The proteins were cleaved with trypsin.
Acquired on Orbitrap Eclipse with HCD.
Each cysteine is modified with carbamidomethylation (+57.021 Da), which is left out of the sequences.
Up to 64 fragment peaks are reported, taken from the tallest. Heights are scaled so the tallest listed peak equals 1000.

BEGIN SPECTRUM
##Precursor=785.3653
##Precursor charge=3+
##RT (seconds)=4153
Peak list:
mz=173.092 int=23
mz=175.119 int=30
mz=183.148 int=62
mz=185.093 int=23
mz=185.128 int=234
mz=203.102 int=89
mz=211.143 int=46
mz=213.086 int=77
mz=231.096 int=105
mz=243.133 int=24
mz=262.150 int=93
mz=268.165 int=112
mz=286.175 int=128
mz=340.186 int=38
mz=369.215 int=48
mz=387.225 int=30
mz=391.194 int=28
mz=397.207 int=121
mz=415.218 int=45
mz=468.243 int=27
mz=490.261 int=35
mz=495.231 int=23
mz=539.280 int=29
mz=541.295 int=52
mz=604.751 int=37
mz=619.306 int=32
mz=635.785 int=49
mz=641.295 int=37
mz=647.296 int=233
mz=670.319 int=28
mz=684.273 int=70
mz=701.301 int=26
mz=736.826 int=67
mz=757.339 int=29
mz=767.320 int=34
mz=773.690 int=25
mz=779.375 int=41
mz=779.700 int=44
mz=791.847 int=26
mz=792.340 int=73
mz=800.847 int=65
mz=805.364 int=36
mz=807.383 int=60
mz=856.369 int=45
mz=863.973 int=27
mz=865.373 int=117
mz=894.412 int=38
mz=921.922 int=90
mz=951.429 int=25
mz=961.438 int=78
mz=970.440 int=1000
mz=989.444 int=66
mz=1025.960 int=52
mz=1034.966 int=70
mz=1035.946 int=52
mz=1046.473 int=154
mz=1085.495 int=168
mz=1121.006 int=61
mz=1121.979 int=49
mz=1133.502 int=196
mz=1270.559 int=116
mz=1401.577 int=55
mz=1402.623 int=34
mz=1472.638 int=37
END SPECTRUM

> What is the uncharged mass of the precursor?
By the relation M = (m/z − 1.00728) × 3, M is 2353.074 Da.

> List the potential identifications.
LATEPLEQAMHSGPSGEEVESR
How sure: 99%

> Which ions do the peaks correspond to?
m/z 173.092: int(AT)
m/z 175.119: y1
m/z 183.148: int(PL-CO)
m/z 185.093: int(PS)
m/z 185.128: b2
m/z 203.102: int(TE-CO)
m/z 211.143: int(PL)
m/z 213.086: int(TE-H2O)
m/z 231.096: int(TE)
m/z 243.133: int(LE)
m/z 262.150: y2
m/z 268.165: b3-H2O
m/z 286.175: b3
m/z 340.186: int(EPL)
m/z 387.225: a4
m/z 391.194: y3
m/z 397.207: b4-H2O
m/z 415.218: b4
m/z 468.243: int(PLEQ)
m/z 490.261: y4
m/z 495.231: y9++
m/z 539.280: int(PLEQA)
m/z 619.306: y5
m/z 635.785: y12++
m/z 670.319: int(PLEQAM)
m/z 701.301: y13++
m/z 736.826: y14++
m/z 779.375: parent-H2O+++
m/z 779.700: parent-NH3+++
m/z 791.847: y15-H2O++
m/z 792.340: y15-NH3++
m/z 800.847: y15++
m/z 805.364: y7
m/z 856.369: y16-H2O++
m/z 865.373: y16++
m/z 921.922: y17++
m/z 961.438: y18-H2O++
m/z 970.440: y18++
m/z 989.444: y9
m/z 1025.960: y19-H2O++
m/z 1034.966: y19++
m/z 1046.473: y10
m/z 1085.495: y20++
m/z 1121.006: y21++
m/z 1133.502: y11
m/z 1270.559: y12
m/z 1472.638: y14

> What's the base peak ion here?
The identity of the m/z 970.440 peak is y18++: the last 18 residues (PLEQAMHSGPSGEEVESR), charge 2+.